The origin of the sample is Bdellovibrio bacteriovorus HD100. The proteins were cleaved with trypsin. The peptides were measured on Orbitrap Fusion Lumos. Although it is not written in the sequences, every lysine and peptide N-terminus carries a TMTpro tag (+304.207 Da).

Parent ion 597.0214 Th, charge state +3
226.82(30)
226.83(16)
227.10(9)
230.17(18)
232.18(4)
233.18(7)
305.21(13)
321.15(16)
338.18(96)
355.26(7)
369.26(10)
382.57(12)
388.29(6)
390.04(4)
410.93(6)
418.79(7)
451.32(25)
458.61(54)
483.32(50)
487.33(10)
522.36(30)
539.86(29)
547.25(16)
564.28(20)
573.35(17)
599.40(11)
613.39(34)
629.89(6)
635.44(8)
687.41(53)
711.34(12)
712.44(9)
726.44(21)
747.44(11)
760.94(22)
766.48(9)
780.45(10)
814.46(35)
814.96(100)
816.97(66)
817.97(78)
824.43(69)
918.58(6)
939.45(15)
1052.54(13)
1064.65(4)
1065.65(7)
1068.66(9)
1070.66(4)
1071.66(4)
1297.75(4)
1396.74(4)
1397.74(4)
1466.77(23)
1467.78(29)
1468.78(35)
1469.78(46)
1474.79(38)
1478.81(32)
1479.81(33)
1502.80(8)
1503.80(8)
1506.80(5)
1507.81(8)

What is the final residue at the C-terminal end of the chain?
Arginine, i.e. R.

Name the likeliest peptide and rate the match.
* KLDLFPEYR [secure]

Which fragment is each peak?
y2 at 338.18, y6 at 824.43, b3^2 at 483.32, b5^2 at 613.39, b4^2 at 539.86, b7^2 at 726.44, y4 at 564.28, y4-NH3 at 547.25, y2-NH3 at 321.15, y7 at 939.45, y8 at 1052.54, intact tag at 305.21, y5 at 711.34, b1^2 at 369.26

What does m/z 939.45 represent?
m/z 939.45 corresponds to y7, i.e. the last 7 residues (DLFPEYR), charge 1+.

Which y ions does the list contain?
y2, y4, y5, y6, y7 and y8.

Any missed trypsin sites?
After K1; 1 in total.

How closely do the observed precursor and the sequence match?
The m/z should be 597.0216 in theory, so the error is -0.4 ppm.